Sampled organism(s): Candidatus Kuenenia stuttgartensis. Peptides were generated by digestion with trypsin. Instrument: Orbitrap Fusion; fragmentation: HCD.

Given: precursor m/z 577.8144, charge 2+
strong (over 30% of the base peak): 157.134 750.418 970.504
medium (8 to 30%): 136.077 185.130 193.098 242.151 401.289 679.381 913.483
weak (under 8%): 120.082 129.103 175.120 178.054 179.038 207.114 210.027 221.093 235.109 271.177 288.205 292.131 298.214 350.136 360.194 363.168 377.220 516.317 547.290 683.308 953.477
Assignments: 175.120 [y1], 288.205 [y2], 401.289 [y3], 516.317 [y4], 679.381 [y5], 750.418 [y6], 913.483 [y7], 970.504 [y8], 185.130 [b2], 242.151 [b3], 271.177 [y2-NH3], 953.477 [y8-NH3], 157.134 [a2], 193.098 [int. GY-CO], 207.114 [int. YA-CO], 221.093 [int. GY], 235.109 [int. YA], 292.131 [int. GYA], 350.136 [int. AYD], 136.077 [imm(Y)]
Candidates, best first:
  AIGYAYDLIR	confident
Modifications: none; Molecular formula: C54H83N13O15; Calculated mass: 1153.6132 Da; Error: +0.9 ppm; Backbone bonds with an ion: 8 of 9; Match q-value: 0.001; Protein: 3-oxoacyl-[acyl-carrier-protein] synthase 2 (fabF, Q1Q2X4); Location: 169-178; Measured neutral mass: 1153.614 Da; Specificity: one end was not made by the enzyme